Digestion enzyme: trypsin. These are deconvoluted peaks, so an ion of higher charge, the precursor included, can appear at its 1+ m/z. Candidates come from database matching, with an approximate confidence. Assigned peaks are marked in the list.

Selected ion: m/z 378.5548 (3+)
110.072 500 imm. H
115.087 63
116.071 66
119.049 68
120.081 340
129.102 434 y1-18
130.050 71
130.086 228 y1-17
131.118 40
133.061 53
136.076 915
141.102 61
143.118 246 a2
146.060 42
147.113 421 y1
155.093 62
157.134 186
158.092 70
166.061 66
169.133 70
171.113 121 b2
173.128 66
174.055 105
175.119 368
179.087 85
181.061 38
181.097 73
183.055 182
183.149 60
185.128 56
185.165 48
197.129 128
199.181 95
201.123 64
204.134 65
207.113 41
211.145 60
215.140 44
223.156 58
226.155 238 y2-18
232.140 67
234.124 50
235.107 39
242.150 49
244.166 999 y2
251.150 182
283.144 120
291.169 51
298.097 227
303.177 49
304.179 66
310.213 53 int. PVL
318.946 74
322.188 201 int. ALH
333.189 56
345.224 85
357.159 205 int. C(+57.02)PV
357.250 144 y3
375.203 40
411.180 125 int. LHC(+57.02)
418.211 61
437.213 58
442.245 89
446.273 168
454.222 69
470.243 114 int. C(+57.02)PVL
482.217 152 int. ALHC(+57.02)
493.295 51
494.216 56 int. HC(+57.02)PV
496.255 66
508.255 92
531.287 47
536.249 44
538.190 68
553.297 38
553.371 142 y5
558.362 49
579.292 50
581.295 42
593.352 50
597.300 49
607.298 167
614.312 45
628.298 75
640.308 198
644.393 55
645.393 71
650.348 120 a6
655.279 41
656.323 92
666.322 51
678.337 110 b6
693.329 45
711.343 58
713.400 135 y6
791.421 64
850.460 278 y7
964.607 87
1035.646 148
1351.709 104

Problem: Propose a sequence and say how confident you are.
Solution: VALHC(+57.02)PVLPK
How sure: very high, 99%
Close rivals: n/a

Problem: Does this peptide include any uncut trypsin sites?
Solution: Zero.

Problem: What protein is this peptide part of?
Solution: D-2-hydroxyglutarate dehydrogenase, mitochondrial (LOC118281643, A0A2H1V529, Spodoptera frugiperda), residues 254 to 263.

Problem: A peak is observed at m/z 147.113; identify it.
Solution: Peak m/z 147.113 -> y1: the last residue (K), charge 1+.

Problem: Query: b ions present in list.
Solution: b2 and b6.